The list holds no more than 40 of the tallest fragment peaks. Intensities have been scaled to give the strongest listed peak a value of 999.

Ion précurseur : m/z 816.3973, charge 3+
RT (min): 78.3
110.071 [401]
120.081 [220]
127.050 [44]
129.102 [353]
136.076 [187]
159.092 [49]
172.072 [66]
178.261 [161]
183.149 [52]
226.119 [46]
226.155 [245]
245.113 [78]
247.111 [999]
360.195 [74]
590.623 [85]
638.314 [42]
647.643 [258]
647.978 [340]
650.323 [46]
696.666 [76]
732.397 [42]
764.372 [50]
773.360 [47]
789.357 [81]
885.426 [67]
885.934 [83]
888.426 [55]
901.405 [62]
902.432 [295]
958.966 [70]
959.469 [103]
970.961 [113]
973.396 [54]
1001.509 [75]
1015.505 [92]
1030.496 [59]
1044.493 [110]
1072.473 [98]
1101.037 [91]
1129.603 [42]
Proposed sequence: GNPKSDEMNVKVLDFEHFLPM
Estimated probability: 99%
Mods: none | Calculated monoisotopic mass: 2446.1661 Da | Backbone bonds with an ion: 10 of 20 | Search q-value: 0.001 | Species: Homo sapiens | Precursor neutral mass: 2446.170 Da | Residues the ladder does not order: G1-N2, P3-N9, K11-V12, L13-D14, P20-M21
Fragment annotation:
imm(H)	110.071
imm(F)	120.081
b2	172.072
PK internal	226.155
y2	247.111
y3	360.195
b12++	650.323
b14++	764.372
y6	773.360
b16++	902.432
b17++	970.961
b9	973.396
b18++	1044.493
b10	1072.473
b19++	1101.037

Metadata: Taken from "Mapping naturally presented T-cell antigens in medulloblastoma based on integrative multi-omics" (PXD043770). Organism of origin: Homo sapiens. Sample conditions: material: brain tumor tissue; clinical group: medulloblastoma; extract: HLA class II immunoprecipitation (Tü39 and L243). The workflow contained no protease digestion step. The instrument was Orbitrap Fusion Lumos, and the fragmentation method was HCD.